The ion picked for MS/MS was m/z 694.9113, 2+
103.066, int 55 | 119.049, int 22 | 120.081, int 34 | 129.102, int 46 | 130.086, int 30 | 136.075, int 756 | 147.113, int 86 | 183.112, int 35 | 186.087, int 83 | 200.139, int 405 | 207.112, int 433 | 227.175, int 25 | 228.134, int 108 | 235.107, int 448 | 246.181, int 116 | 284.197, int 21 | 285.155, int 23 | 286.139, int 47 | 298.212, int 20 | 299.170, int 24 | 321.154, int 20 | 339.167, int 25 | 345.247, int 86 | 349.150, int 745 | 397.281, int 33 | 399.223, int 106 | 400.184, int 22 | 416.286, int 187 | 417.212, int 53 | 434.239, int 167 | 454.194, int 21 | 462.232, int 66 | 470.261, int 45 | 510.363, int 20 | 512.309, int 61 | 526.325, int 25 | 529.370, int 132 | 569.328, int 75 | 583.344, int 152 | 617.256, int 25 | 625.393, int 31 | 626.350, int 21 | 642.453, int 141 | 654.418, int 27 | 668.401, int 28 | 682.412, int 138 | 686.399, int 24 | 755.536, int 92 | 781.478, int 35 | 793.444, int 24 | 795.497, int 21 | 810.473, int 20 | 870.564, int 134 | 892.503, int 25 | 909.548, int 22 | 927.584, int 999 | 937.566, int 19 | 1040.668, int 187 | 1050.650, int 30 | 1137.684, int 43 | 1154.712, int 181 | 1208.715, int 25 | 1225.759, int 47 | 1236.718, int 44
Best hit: YANIGDIIIAVVK [99%]
PTMs: none
Chemical formula: C65H109N15O18
Theoretical neutral mass: 1387.8075 Da
Bonds covered: 12 of 12
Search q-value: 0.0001
Precursor neutral mass: 1387.808 Da
Annotation: y1-H2O = 129.102, y1-NH3 = 130.086, immonium Y = 136.075, y1 = 147.113, internal-AN = 186.087, internal-NI-CO = 200.139, a2 = 207.112, internal-II = 227.175, internal-NI = 228.134, b2 = 235.107, y2 = 246.181, internal-IAV = 284.197, internal-NIG = 285.155, internal-IGD = 286.139, internal-IIA = 298.212, internal-ANI = 299.170, a3 = 321.154, y3 = 345.247, b3 = 349.150, internal-IIAV = 397.281, internal-IGDI = 399.223, internal-NIGD = 400.184, y4 = 416.286, a4 = 434.239, b4 = 462.232, y5 = 529.370, b6-NH3 = 617.256, y6 = 642.453, parent-NH3 2+ = 686.399, y7 = 755.536, y8 = 870.564, y9 = 927.584, y10 = 1040.668, y11-NH3 = 1137.684, y11 = 1154.712, y12-NH3 = 1208.715, y12 = 1225.759

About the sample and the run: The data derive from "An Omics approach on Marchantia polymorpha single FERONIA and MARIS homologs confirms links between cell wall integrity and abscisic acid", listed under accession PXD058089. The biological source of the sample is Marchantia polymorpha. Sample details: run type: fraction series; material: thallus with rhizoids; pooled conditions: Tak-1, Tak-2, Mpfer-1, Mpmri-1; extract: strong cation exchange fractionation; fraction: SCX fraction 7. Cleaved with trypsin. Instrument and fragmentation method: Q Exactive Plus, HCD.